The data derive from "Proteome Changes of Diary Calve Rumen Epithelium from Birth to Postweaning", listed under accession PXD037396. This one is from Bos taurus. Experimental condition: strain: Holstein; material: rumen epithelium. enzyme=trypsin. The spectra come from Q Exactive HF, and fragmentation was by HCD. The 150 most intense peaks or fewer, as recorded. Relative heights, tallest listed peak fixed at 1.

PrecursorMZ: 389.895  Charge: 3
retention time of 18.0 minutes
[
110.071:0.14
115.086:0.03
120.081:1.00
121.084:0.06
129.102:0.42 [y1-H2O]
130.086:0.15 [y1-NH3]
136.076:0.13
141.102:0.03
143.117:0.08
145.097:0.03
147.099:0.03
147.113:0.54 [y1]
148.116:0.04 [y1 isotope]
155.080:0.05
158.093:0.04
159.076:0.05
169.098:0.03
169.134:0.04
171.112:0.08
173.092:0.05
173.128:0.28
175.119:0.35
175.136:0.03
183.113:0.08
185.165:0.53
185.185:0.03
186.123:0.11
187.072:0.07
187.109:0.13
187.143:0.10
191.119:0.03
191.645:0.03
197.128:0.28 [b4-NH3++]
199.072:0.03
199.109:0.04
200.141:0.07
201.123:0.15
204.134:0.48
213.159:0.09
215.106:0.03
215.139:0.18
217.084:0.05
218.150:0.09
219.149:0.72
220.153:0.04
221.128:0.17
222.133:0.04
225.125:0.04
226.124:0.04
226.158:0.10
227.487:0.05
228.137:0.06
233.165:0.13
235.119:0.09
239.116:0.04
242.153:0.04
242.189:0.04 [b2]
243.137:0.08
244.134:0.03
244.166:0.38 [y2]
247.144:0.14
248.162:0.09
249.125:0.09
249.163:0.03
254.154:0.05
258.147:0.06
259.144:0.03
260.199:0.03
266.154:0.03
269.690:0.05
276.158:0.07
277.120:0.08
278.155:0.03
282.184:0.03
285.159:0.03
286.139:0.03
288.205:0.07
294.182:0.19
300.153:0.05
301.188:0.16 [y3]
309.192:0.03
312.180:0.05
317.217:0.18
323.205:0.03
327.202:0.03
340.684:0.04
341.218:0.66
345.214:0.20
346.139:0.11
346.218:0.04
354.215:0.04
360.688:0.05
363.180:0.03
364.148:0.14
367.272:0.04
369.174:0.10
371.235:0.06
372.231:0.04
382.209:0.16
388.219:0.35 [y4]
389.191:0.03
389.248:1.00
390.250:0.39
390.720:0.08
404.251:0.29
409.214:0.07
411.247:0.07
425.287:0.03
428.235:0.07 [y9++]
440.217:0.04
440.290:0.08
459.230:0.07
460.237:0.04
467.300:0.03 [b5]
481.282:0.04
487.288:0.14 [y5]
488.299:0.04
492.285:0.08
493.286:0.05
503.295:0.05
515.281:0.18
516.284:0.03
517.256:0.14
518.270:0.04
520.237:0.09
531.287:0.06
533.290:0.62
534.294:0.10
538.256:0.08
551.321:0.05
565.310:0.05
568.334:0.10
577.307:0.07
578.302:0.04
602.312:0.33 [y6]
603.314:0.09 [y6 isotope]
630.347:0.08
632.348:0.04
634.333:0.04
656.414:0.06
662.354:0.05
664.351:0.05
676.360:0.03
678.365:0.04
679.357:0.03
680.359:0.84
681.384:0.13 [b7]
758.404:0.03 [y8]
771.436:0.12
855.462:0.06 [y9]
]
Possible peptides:
* IKAPGVDVSGPK, firm
Mods: none
Theoretical neutral mass: 1166.6659 Da
Matched intensity: 18%
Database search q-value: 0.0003
Source protein: AHNAK nucleoprotein (AHNAK, A0A3Q1NE82)
Location: 4887-4898
Taxon: Bos taurus